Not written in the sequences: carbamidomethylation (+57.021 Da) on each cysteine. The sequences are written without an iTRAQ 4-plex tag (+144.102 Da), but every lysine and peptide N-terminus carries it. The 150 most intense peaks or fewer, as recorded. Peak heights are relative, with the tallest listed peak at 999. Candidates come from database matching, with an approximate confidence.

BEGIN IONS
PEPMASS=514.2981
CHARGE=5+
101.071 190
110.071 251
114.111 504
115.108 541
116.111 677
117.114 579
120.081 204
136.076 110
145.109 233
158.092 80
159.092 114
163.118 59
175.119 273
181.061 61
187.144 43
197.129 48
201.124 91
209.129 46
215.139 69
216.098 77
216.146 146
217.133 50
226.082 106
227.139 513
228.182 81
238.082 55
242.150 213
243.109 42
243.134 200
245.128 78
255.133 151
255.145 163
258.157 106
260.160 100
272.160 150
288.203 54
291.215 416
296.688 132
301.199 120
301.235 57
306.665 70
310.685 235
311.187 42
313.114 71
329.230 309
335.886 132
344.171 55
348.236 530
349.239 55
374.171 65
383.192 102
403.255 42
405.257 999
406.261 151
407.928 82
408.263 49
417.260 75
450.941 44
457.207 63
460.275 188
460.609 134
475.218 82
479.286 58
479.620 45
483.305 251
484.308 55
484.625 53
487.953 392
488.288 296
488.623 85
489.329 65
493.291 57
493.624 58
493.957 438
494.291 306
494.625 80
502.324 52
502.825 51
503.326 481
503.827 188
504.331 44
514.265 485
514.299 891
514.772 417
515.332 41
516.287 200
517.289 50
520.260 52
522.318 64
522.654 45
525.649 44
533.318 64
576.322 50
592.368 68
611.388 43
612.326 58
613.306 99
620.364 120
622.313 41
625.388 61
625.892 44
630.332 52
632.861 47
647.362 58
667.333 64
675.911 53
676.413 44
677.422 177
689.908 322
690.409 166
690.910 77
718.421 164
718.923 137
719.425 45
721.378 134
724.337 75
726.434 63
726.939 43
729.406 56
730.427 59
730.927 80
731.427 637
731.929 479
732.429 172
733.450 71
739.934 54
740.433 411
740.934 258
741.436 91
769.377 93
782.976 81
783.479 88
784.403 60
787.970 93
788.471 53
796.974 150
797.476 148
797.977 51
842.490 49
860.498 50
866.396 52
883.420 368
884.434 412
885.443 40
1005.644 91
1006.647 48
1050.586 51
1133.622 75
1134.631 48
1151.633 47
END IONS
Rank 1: ALPGHLKPFETLLSQNQGGK, confident
Calculated mass: 2566.4597 Da; Explained intensity: 62%; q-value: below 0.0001
Identified fragments:
mz,ion
405.257,y(3)
514.299,p^5
116.111,reporter ion
731.427,b(11)-H2O++
117.114,reporter ion
115.108,reporter ion
348.236,y(2)
114.111,reporter ion
503.326,b(7)++
731.929,b(11)-H2O++ isotope
493.957,b(11)+++
291.215,y(1)
740.433,b(11)++
689.908,b(10)++
329.230,b(2)
494.291,b(11)+++ isotope
740.934,b(11)++ isotope
483.305,b(4)
110.071,Imm-H
310.685,b(5)++
145.109,cleaved tag
120.081,Imm-F
516.287,y(4)-NH3
101.071,Imm-Q
460.275,b(10)+++
503.827,b(7)++ isotope
677.422,int PGHLK
732.429,b(11)-H2O++ 2nd isotope
690.409,b(10)++ isotope
406.261,y(3) isotope
796.974,b(12)++
797.476,b(12)++ isotope
216.146,b(1)
460.609,b(10)+++ isotope
335.886,b(7)+++
620.364,b(5)
787.970,b(12)-H2O++
741.436,b(11)++ 2nd isotope
1005.644,b(7)
201.124,int LS
475.218,int PFET
494.625,b(11)+++ 2nd isotope
245.128,int PF
216.098,int SQ
690.910,b(10)++ 2nd isotope
417.260,b(9)+++
733.450,b(6)
215.139,int TL
592.368,a(5)
374.171,int PFE
533.318,y(4)
625.388,b(9)++
647.362,y(5)
301.235,a(2)
349.239,y(2) isotope
484.308,b(4) isotope
788.471,b(12)-H2O++ isotope
630.332,y(5)-NH3
797.977,b(12)++ 2nd isotope
217.133,int PF-CO
517.289,y(4)-NH3 isotope
197.129,int TL-H2O
1006.647,b(7) isotope
504.331,b(7)++ 2nd isotope
625.892,b(9)++ isotope
187.144,int TL-CO
243.109,int QN
311.187,b(5)++ isotope

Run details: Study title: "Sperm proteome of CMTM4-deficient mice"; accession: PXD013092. Material from Mus musculus was analysed. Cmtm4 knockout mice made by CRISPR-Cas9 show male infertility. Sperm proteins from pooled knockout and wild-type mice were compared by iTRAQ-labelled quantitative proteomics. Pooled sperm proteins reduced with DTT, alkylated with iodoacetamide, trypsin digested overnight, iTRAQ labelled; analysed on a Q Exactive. Conditions of this sample: material: sperm; itraq mix: Cmtm4 knockout and wild type. enzyme=trypsin. What were the spectra measured on? Q Exactive.